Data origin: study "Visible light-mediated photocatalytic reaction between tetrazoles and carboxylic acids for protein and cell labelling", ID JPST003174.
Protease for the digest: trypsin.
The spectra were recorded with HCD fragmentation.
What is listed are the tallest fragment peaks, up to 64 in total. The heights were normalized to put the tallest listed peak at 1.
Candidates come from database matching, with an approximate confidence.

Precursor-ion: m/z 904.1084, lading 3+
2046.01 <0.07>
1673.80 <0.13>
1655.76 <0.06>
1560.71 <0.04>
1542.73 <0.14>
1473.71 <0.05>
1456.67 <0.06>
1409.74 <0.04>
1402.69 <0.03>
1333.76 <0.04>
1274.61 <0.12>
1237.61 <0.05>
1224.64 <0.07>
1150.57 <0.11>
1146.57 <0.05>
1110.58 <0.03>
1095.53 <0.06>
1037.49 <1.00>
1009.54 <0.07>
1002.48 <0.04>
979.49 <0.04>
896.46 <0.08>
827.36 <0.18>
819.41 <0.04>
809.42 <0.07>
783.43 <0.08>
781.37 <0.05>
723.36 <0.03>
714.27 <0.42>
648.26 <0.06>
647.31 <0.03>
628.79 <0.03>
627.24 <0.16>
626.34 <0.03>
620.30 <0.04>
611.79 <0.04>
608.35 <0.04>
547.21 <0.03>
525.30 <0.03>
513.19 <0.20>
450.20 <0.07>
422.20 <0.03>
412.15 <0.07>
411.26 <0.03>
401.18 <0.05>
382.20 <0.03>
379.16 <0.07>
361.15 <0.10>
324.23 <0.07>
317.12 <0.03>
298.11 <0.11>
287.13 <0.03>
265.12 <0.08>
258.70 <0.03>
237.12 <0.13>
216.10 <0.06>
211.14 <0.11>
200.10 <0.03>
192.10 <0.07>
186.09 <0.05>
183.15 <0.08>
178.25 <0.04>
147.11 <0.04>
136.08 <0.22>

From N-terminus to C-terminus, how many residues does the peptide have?
24 residues.

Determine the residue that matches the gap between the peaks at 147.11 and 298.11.
Difference 151.00, in line with cysteine (C) with trioxidation (residue mass 150.99).

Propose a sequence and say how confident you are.
YTNANTPDRLQQASLPLLSNTNC[+47.9847]K
Estimated probability: 0.90
Not ruled out: none

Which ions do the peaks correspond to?
136.08 = immonium Y | 147.11 = y1 | 183.15 = LP-CO internal | 186.09 = NA internal | 200.10 = QA internal | 211.14 = LP internal | 216.10 = TN internal | 237.12 = a2 | 265.12 = b2 | 287.13 = TNA internal | 298.11 = y2 | 324.23 = LPL internal | 361.15 = b3-H2O | 379.16 = b3 | 401.18 = TNAN internal | 411.26 = SLPL internal | 412.15 = y3 | 422.20 = a4 | 450.20 = b4 | 513.19 = y4 | 525.30 = PLLSN internal | 547.21 = b5-NH3 | 627.24 = y5 | 648.26 = b6-NH3 | 714.27 = y6 | 827.36 = y7 | 1037.49 = y9 | 1150.57 = y10 | 1237.61 = y11 | 1274.61 = b11 | 1456.67 = b13-NH3 | 1473.71 = b13 | 1542.73 = b14-H2O | 1673.80 = b15 | 2046.01 = y18

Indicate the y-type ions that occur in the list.
y1, y2, y3, y4, y5, y6, y7, y9, y10, y11 and y18.